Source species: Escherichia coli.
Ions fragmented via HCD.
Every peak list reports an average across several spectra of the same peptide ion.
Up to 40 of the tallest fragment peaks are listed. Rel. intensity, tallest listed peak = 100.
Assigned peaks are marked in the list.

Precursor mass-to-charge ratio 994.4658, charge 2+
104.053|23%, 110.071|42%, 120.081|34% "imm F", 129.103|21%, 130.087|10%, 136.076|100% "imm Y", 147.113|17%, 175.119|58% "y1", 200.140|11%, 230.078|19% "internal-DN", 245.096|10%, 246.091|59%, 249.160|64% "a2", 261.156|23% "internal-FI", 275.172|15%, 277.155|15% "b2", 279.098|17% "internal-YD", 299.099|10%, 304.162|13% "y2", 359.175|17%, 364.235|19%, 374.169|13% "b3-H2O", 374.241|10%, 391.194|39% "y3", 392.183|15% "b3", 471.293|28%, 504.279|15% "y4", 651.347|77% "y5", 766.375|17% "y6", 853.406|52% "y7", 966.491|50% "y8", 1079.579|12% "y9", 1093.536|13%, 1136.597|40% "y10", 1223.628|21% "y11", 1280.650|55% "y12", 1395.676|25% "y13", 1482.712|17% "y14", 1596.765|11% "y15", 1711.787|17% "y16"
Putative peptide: IYDNSDGSGLLSDFISER 99%
Mods: none
Chemical formula: C85H130N22O33
Calculated mass: 1986.9171 Da